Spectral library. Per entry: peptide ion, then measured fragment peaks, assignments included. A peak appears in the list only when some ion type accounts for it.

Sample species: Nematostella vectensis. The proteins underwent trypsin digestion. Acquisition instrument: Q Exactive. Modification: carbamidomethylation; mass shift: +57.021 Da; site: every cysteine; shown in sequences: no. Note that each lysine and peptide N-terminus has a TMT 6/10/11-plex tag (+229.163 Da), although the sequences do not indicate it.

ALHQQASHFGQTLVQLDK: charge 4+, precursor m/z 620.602
101.071(25) <imm(Q)>
110.071(25) <imm(H)>
120.080(15) <imm(F)>
225.097(2) <internal SH>
230.169(26) <cleaved tag>
301.206(6) <b1>
376.274(59) <y1>
414.290(11) <b2>
491.301(66) <y2>
523.353(5) <a3>
551.348(22) <b3>
604.384(49) <y3>
651.410(2) <a4>
679.406(16) <b4>
714.432(22) <y4-H2O>
715.415(18) <y4-NH3>
732.442(29) <y4>
779.470(3) <a5>
807.465(13) <b5>
831.510(13) <y5>
878.501(14) <b6>
947.522(10) <b7-H2O>
965.533(14) <b7>
1074.596(21) <a8>
1084.580(18) <b8-H2O>
1102.591(32) <b8>
1221.664(9) <a9>
1249.657(19) <b9>
1288.671(2) <b10-H2O>
1306.679(26) <b10>
1406.744(19) <a11>
1416.724(2) <b11-H2O>
1434.738(47) <b11>
1507.792(8) <a12>
1517.774(100) <b12-H2O>
1535.785(24) <b12>
1620.873(5) <a13>
1630.856(8) <b13-H2O>
1648.869(7) <b13>
1747.937(2) <b14>
Reliability: 0.99

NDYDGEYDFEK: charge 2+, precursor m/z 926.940
102.055(6) <imm(E)>
120.081(8) <imm(F)>
136.075(12) <imm(Y)>
230.170(100) <cleaved tag>
344.211(15) <b1>
376.275(74) <y1>
459.239(41) <b2>
505.318(6) <y2>
652.386(30) <y3>
737.328(35) <b4>
767.411(7) <y4>
923.390(13) <b6>
930.472(11) <y5>
1116.537(26) <y7>
1201.482(21) <b8>
1394.614(10) <y9>
Reliability: 0.99

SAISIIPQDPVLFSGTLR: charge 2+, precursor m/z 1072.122
120.081(3) <imm(F)>
169.133(4) <internal PV-CO>
175.119(18) <y1>
197.128(4) <internal PV>
226.118(3) <internal PQ>
230.170(41) <cleaved tag>
288.202(3) <y2>
310.212(4) <internal PVL>
317.201(20) <b1>
341.145(12) <internal PQD>
360.243(11) <a2>
370.228(3) <b2-H2O>
388.238(45) <b2>
446.271(3) <y4>
473.327(17) <a3>
501.322(42) <b3>
533.304(3) <y5>
537.266(3) <internal PQDPV>
560.359(4) <a4>
570.343(14) <b4-H2O>
588.354(65) <b4>
650.351(3) <internal PQDPVL>
673.443(16) <a5>
680.370(3) <y6>
683.427(24) <b5-H2O>
701.438(62) <b5>
786.526(4) <a6>
793.456(3) <y7>
814.521(57) <b6>
971.566(4) <y9-H2O>
989.576(100) <y9>
1104.606(3) <y10>
1154.660(9) <b9>
1312.696(3) <y12-NH3>
1329.713(38) <y12>
1442.797(8) <y13>
1555.884(2) <y14>
1642.912(6) <y15>
Reliability: 0.99

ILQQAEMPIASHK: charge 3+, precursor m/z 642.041
101.071(25) <imm(Q)>
102.055(21) <imm(E)>
104.053(53) <imm(M)>
110.071(31) <imm(H)>
183.076(3) <internal AE-H2O>
183.148(46) <internal PI-CO>
200.102(3) <internal QA>
201.086(15) <internal AE>
211.143(22) <internal PI>
225.097(5) <internal SH>
230.169(45) <cleaved tag>
242.149(2) <internal LQ>
282.180(12) <internal PIA>
311.133(3) <internal QAE-H2O>
315.258(8) <a1>
329.144(5) <internal QAE>
342.183(5) <internal MPI>
343.253(23) <b1>
369.212(4) <internal PIAS>
376.274(64) <y1>
456.337(32) <b2>
506.270(2) <internal PIASH>
513.332(76) <y2>
556.400(7) <a3>
582.353(7) <y3-H2O>
584.394(73) <b3>
600.364(70) <y3>
653.390(8) <y4-H2O>
671.401(80) <y4>
684.457(5) <a4>
695.427(5) <b4-NH3>
712.452(77) <b4>
755.493(3) <a5>
766.466(5) <b5-NH3>
783.489(61) <b5>
863.526(8) <y6-H2O>
881.536(81) <y6>
884.537(12) <a6>
895.504(5) <b6-NH3>
912.531(100) <b6>
1012.577(11) <y7>
1015.576(6) <a7>
1043.571(34) <b7>
1141.620(3) <y8>
Reliability: 0.99